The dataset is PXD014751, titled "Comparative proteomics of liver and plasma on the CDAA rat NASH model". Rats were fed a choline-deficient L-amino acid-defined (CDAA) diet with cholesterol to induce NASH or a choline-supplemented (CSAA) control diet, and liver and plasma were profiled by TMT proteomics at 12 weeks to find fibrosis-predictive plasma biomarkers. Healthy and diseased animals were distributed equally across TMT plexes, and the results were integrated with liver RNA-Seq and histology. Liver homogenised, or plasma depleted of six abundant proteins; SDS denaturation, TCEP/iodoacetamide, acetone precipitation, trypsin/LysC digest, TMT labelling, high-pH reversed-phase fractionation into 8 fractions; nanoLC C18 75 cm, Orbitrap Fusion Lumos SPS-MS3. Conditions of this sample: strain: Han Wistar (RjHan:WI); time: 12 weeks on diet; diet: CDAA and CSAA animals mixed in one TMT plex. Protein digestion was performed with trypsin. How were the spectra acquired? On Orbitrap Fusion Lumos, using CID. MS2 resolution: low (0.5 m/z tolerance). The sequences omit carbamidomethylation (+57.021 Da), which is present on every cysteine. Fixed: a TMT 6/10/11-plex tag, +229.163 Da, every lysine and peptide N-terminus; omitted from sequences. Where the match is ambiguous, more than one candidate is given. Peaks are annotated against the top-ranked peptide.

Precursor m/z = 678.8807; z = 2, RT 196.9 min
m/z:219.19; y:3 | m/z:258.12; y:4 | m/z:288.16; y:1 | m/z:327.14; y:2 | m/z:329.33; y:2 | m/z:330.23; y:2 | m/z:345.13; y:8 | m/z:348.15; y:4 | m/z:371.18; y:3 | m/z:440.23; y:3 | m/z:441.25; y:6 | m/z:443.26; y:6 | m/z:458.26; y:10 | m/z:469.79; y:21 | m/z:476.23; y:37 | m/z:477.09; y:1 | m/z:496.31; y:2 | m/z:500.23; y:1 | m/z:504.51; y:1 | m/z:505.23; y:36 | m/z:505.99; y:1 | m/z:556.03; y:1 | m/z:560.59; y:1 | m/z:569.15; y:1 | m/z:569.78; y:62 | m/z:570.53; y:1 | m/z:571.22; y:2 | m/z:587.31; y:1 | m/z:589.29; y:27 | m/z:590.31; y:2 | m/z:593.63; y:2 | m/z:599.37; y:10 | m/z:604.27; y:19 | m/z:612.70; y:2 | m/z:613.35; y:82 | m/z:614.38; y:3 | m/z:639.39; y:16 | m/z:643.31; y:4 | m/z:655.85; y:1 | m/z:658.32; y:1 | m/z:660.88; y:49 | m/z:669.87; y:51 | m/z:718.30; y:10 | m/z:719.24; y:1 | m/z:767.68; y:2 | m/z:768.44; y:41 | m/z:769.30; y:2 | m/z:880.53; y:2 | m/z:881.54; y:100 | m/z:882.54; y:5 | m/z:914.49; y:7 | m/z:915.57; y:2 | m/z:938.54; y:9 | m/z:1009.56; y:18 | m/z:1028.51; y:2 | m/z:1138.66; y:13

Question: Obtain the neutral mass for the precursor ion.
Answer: 1355.747 Da. Working: subtract the proton mass 1.00728 from the m/z, then multiply by 2.

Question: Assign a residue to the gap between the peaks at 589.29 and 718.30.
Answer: Measured gap 129.01 versus residue mass 129.04: a match to glutamate (E).

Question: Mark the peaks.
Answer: {"y2": 219.19, "y3": 348.15, "y5": 476.23, "y6": 589.29, "y7": 718.30, "y9": 914.49, "b1": 329.33, "b2": 443.26, "b4": 639.39, "b5": 768.44, "b6": 881.54, "b7": 938.54, "b8": 1009.56, "b9": 1138.66, "y5-H2O": 458.26, "y6-H2O": 571.22, "precursor-H2O 2+": 669.87, "y5 M+1": 477.09, "y6 M+1": 590.31, "y7 M+1": 719.24, "b5 M+1": 769.30, "b6 M+1": 882.54, "y9 M+1": 915.57}

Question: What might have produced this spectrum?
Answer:
- VNPVEIGAESL, probability 99%